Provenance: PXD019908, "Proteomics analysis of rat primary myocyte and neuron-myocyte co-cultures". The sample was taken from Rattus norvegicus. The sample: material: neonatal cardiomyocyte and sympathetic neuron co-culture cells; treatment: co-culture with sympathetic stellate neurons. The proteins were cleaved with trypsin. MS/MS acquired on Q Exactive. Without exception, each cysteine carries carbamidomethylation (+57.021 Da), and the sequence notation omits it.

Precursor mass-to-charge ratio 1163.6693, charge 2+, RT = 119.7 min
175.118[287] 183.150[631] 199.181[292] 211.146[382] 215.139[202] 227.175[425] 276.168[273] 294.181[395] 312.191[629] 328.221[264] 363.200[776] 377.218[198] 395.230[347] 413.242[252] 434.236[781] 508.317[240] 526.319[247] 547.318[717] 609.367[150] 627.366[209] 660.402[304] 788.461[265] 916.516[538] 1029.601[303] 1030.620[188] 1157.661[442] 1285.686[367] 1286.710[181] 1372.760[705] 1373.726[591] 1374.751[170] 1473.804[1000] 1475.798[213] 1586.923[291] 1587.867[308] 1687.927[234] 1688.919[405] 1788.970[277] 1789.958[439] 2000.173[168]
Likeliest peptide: LLTPITTLTSQQIQQILASTR
Match confidence: 99%
Molecular formula: C102H180N28O33
Monoisotopic mass: 2325.3268 Da
Precursor error: -1.2 ppm
Interpreted peaks: {"175.118": "y1", "183.150": "internal-PI-CO", "199.181": "a2", "211.146": "internal-PI", "215.139": "internal-LT", "227.175": "b2", "276.168": "y2", "294.181": "internal-LTP-H2O", "312.191": "internal-LTP", "328.221": "b3", "363.200": "y3", "434.236": "y4", "526.319": "internal-PITTL", "547.318": "y5", "627.366": "internal-PITTLT", "660.402": "y6", "788.461": "y7", "916.516": "y8", "1029.601": "y9", "1157.661": "y10", "1372.760": "y12", "1473.804": "y13", "1687.927": "y15", "1688.919": "y15 M+1", "1788.970": "y16", "1789.958": "y16 M+1"}